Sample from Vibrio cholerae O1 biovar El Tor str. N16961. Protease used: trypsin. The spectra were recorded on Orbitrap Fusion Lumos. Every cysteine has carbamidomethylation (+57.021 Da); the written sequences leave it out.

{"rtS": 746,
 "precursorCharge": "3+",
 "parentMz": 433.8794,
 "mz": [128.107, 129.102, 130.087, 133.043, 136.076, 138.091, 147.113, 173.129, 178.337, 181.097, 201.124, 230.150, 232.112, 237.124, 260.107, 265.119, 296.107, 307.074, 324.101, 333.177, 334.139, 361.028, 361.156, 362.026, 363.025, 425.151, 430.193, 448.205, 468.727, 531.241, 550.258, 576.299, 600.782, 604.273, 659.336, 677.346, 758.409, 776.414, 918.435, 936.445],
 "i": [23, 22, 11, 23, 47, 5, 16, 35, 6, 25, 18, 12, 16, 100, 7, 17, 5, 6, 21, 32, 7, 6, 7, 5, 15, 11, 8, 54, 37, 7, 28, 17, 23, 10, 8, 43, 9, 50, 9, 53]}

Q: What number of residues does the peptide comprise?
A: Residues: 11.

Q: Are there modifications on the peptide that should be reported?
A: Nope.

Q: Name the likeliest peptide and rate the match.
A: VTYCVTKDGEK [secure]

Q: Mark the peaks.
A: 237.12: int. TY-28, 448.21: y4, 936.45: y8, 776.41: y7, 136.08: imm. Y, 677.35: y6, 468.73: y8^2, 173.13: a2, 333.18: y3, 550.26: y9^2, 133.04: imm. C(cam), 600.78: y10^2, 129.10: y1-18, 324.10: int. YC, 201.12: b2, 265.12: int. TY, 576.30: y5, 147.11: y1, 232.11: int. CV-28, 230.15: int. TK, 130.09: y1-17, 425.15: int. TYC, 758.41: y7-18, 918.44: y8-18, 430.19: y4-18, 659.34: y6-18, 260.11: int. CV, 361.16: int. CVT, 296.11: int. YC-28

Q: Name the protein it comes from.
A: Hemolysin (VC_A0594, B1B1N2), residues 69 to 79.

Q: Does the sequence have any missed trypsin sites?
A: Count: 1. Location: after K7.

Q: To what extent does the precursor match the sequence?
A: Theory gives m/z 433.8798; the error is then -1.0 ppm.

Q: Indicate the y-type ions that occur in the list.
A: y1, y3, y4, y5, y6, y7, y8, y9 and y10.